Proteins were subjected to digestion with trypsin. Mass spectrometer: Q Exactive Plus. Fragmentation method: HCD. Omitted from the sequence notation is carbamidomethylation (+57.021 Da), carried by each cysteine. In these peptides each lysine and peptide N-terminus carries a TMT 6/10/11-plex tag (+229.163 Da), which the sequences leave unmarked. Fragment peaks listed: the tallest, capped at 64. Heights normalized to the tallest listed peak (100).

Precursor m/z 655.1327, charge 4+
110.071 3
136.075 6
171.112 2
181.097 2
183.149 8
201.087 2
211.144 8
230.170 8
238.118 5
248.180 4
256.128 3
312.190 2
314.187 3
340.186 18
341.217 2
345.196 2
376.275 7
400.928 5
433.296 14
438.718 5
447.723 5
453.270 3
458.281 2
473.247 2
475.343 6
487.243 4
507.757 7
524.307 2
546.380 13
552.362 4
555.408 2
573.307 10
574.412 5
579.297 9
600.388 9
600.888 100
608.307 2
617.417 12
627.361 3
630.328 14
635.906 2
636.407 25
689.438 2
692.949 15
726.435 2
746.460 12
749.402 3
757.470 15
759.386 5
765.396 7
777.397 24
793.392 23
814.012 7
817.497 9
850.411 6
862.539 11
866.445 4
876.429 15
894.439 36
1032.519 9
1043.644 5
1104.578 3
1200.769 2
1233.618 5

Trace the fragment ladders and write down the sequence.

The precursor at m/z 655.1327, charge 4+, has a neutral mass of 2616.502 Da.

Start at 19.018 (water plus a proton) and follow the y series from the C-terminus:
y1 376.275: +357.257 = K(+229.16)
y2 475.343: +99.068 = V
y3 574.412: +99.069 = V
y4 689.438: +115.026 = D
y 1200.769: +511.331 = a stretch that the mass alone does not identify
From the last y ion up to MH+: 1416.74 = a stretch that the mass alone does not identify

b ions read from the N-terminal end; the starting point is a proton (1.007):
b1 345.196: +344.189 = D with the terminal +229.16
b2 458.281: +113.085 = L/I
b3 573.307: +115.026 = D
b4 630.328: +57.021 = G
b5 793.392: +163.064 = Y
b6 894.439: +101.047 = T
b8 1104.578: +210.139 = a mass that would fit L/I + P
b9 1233.618: +129.040 = E

Between the cleavages of b 1233.618 and y 1200.769, by the precursor mass: 184.13 = a mass that would fit A + L/I

Sequence with mass gaps: DLDGYT<gap 210.139>E<gap 184.13><gap 511.331>DVVK. Mass does not tell L from I, so L stands for either.

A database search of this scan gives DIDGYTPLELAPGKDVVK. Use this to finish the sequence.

- PL: calculated 210.137, observed 210.139
- LA: calculated 184.121, observed 184.13
- PGK[+229.1629]: calculated 511.332, observed 511.331
Total: 2616.498 Da calculated, 2616.502 Da from the precursor.

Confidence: 99%
Ions assigned: 600.888 -> y7(2+) | 894.439 -> b6 | 636.407 -> y8(2+) | 793.392 -> b5 | 340.186 -> internal PLE | 692.949 -> y9(2+) | 876.429 -> b6-H2O | 757.470 -> y10(2+) | 630.328 -> b4 | 862.539 -> y12(2+) | 573.307 -> b3 | 183.149 -> internal PL-CO | 230.170 -> cleaved tag | 211.144 -> internal PL | 765.396 -> a5 | 376.275 -> y1 | 814.012 -> y11(2+) | 136.075 -> Y immonium | 475.343 -> y2 | 1233.618 -> b9 | 574.412 -> y3 | 400.928 -> y7(3+) | 866.445 -> a6 | 552.362 -> y6(2+) | 453.270 -> internal PLEL | 627.361 -> internal PGKD | 1104.578 -> b8 | 689.438 -> y4 | 1200.769 -> y7 | 524.307 -> internal PLELA | 726.435 -> internal PGKDV | 458.281 -> b2 | 345.196 -> b1 | 312.190 -> internal TPL